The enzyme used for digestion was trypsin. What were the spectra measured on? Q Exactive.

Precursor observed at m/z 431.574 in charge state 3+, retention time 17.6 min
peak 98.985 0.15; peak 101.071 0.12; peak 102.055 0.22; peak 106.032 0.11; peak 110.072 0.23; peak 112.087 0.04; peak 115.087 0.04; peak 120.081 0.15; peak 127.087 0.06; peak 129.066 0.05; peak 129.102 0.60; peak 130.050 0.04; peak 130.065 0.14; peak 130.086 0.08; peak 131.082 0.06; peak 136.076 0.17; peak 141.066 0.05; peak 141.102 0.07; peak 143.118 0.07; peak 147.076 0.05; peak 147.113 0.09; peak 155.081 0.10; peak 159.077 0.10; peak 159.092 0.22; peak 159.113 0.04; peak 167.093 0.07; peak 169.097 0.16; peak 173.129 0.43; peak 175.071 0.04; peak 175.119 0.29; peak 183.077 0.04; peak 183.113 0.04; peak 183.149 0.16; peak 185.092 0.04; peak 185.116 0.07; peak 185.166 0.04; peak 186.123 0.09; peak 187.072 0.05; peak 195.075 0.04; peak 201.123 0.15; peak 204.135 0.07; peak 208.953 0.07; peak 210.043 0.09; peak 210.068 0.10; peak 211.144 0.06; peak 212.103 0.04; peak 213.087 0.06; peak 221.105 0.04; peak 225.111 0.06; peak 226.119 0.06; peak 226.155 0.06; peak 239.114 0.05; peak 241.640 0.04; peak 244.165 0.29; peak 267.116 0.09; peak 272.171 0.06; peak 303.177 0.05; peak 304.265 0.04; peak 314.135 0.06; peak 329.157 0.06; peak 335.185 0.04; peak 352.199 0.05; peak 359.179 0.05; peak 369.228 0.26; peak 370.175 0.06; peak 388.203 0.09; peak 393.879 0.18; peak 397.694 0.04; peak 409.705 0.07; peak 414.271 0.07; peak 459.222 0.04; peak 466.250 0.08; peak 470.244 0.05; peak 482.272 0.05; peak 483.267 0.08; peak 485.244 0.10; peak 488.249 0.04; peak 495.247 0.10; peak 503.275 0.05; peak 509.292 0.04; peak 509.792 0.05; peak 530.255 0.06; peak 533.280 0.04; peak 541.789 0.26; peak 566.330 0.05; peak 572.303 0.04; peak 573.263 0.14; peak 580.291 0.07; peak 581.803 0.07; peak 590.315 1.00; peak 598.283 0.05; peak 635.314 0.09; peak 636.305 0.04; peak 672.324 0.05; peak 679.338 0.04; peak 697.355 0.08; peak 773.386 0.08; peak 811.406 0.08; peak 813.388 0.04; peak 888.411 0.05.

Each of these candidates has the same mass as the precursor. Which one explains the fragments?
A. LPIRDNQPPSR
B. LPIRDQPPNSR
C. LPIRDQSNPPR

C, which is LPIRDQSNPPR.

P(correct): 99%
Assigned peaks: 590.32 = y10^2+, 175.12 = y1, 541.79 = y9^2+, 369.23 = y3, 393.88 = y10^3+, 183.15 = a2, 101.07 = Imm-Q, 485.24 = y8^2+, 483.27 = y4, 581.80 = y10-NH3^2+, 185.12 = y3^2+, 211.14 = b2, 272.17 = y2, 352.20 = y3-NH3, 482.27 = int PIRD, 112.09 = Imm-R-NH3, 813.39 = y7, 533.28 = y9-NH3^2+